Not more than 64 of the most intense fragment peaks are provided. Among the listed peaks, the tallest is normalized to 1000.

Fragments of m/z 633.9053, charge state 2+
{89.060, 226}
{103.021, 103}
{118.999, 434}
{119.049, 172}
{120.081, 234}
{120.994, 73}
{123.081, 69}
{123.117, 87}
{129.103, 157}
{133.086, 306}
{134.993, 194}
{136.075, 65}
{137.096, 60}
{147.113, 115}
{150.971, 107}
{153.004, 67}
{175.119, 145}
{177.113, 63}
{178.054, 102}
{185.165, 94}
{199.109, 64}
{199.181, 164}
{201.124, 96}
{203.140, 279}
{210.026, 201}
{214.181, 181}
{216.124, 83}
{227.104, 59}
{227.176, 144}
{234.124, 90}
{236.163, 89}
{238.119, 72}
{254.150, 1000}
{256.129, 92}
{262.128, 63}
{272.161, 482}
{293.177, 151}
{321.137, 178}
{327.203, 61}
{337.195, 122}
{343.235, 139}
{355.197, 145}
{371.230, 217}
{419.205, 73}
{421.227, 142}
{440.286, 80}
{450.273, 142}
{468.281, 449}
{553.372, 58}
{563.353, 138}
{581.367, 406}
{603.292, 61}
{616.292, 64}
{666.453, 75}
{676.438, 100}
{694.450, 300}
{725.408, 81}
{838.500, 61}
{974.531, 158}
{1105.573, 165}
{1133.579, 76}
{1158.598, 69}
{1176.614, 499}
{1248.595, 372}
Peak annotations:
* 203.140 = y_2 +LA
* 272.161 = b_3 +ASL
* 371.230 = b_4 +V
* 468.281 = b_5 +P
* 725.408 = b_8 +GTV
* 838.500 = b_9 +L
* 254.150 = b_3-H2O
* 450.273 = b_5-H2O
* 343.235 = a_4
* 440.286 = a_5
* 238.119 = internal PGT-H2O
* 256.129 = internal PGT
* 355.197 = internal VPGT
* 581.367 = internal PGTVLI
Peptide: ASLVPGTVLILLA
Probability: 99%
Modifications: none
Elemental formula: C60H107N13O16
Precursor mass error: +0.1 ppm
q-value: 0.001
Cleavage: one end was not made by the enzyme

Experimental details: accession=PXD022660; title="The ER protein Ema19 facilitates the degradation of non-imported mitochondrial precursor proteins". Species listed for the study: Chlamydomonas reinhardtii and Saccharomyces cerevisiae. Recorded for this sample: material: cell lysate; medium: full medium with 2% glucose; extract: GFP-Trap co-immunoprecipitation, on-bead tryptic digest. Digested with trypsin. The mass spectrometer was Q Exactive HF. The peak lists were processed by MaxQuant, which moves fragments of known charge to their 1+ m/z.